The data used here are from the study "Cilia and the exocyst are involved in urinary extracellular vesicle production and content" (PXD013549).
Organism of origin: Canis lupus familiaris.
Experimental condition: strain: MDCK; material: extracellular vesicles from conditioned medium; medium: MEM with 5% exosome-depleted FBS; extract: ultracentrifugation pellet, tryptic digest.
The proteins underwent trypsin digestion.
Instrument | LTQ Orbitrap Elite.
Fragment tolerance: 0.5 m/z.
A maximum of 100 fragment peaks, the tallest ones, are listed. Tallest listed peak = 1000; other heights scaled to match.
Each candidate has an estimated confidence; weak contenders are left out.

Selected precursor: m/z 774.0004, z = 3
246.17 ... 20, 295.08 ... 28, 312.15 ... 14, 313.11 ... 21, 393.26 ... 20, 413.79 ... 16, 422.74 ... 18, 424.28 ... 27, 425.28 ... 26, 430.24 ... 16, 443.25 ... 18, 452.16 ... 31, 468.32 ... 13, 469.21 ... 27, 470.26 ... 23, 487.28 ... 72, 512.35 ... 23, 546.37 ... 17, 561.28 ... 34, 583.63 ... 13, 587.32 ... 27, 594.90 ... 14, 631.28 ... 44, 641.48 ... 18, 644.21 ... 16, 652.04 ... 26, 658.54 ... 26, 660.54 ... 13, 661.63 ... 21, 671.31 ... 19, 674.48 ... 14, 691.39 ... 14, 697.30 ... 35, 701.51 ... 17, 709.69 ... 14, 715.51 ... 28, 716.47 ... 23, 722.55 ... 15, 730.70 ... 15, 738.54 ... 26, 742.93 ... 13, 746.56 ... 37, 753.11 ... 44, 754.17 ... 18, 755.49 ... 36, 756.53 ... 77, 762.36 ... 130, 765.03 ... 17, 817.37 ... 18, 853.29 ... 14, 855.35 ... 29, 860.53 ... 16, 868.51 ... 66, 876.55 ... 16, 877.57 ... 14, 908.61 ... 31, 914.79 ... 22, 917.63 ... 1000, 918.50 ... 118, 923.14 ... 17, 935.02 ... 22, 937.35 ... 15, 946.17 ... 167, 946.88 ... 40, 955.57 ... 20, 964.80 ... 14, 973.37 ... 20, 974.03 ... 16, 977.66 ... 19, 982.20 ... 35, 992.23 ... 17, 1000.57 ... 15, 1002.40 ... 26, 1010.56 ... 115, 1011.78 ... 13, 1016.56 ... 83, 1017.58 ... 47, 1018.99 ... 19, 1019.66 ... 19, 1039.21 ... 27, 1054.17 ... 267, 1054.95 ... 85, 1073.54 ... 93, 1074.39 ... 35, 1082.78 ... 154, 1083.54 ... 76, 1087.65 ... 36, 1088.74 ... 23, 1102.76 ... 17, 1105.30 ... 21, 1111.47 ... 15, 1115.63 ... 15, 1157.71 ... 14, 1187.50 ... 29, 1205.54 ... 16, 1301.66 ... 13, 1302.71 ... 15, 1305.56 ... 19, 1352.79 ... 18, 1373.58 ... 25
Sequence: (cam)-VGSGEPC(cam)C(cam)DWVGDEGAGHFVK
Estimated probability: 80%
Measured neutral mass: 2318.979 Da
Matched peaks: {"393.26": "y3+", "587.32": "y5+", "658.54": "y6+", "715.51": "y7+", "1016.56": "y10+", "917.63": "y16++", "982.20": "y17++", "1010.56": "y18++", "1054.17": "y19++", "1082.78": "y20++", "487.28": "b5+", "1087.65": "b20++", "512.35": "y4-H2O+", "1073.54": "y20-H2O++", "469.21": "b5-H2O+", "1187.50": "b10-H2O+", "1017.58": "y10+ isotope"}